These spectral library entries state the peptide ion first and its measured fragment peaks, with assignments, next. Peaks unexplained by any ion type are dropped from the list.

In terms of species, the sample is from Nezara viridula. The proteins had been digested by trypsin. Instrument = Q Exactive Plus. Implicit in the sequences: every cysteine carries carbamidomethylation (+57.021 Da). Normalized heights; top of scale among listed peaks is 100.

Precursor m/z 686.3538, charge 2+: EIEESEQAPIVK
<peaks>
1. m=1129.57;h=52 y10
2. m=1000.53;h=39 y9
3. m=871.49;h=64 y8
4. m=784.45;h=24 y7
5. m=655.41;h=27 y6
6. m=638.39;h=11 y6-NH3
7. m=527.35;h=37 y5
8. m=483.20;h=13 b4-H2O
9. m=456.32;h=81 y4
10. m=354.17;h=21 b3-H2O
11. m=246.18;h=21 y2
12. m=243.13;h=28 b2
13. m=225.12;h=30 b2-H2O
14. m=215.14;h=100 a2
15. m=147.11;h=32 y1
16. m=130.09;h=10 y1-NH3
17. m=102.06;h=36 a1
</peaks>
Assignment confidence: 99%

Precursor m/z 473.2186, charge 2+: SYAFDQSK
<peaks>
1. m=695.33;h=43 y6
2. m=624.30;h=16 y5
3. m=477.23;h=9 y4
4. m=362.20;h=6 y3
5. m=345.18;h=6 y3-NH3
6. m=344.19;h=3 y3-H2O
7. m=334.14;h=2 internal-AFD
8. m=322.14;h=3 b3
9. m=251.10;h=20 b2
10. m=244.09;h=6 internal-DQ
11. m=234.14;h=6 y2
12. m=223.11;h=100 a2
13. m=219.11;h=3 internal-AF
14. m=191.12;h=4 internal-AF-CO
15. m=147.11;h=6 y1
16. m=136.08;h=14 imm(Y)
17. m=130.09;h=3 y1-NH3
18. m=129.10;h=7 y1-H2O
19. m=120.08;h=21 imm(F)
20. m=101.07;h=5 imm(Q)
21. m=88.04;h=5 imm(D)
22. m=84.08;h=6 imm(K-NH3)
23. m=84.04;h=4 imm(Q-NH3)
</peaks>
Assignment confidence: 99%

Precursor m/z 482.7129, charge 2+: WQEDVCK
<peaks>
1. m=778.34;h=17 y6
2. m=761.31;h=54 y6-NH3
3. m=650.28;h=38 y5
4. m=521.24;h=14 y4
5. m=406.21;h=21 y3
6. m=315.15;h=11 b2
7. m=307.14;h=42 y2
8. m=298.12;h=16 b2-NH3
9. m=159.09;h=100 imm(W)
10. m=147.11;h=42 y1
11. m=133.04;h=18 imm(C(cam))
12. m=130.09;h=24 y1-NH3
13. m=129.10;h=50 y1-H2O
14. m=102.06;h=15 imm(E)
15. m=84.08;h=35 imm(K-NH3)
16. m=84.04;h=12 imm(E-H2O)
17. m=72.08;h=50 imm(V)
</peaks>
Assignment confidence: 99%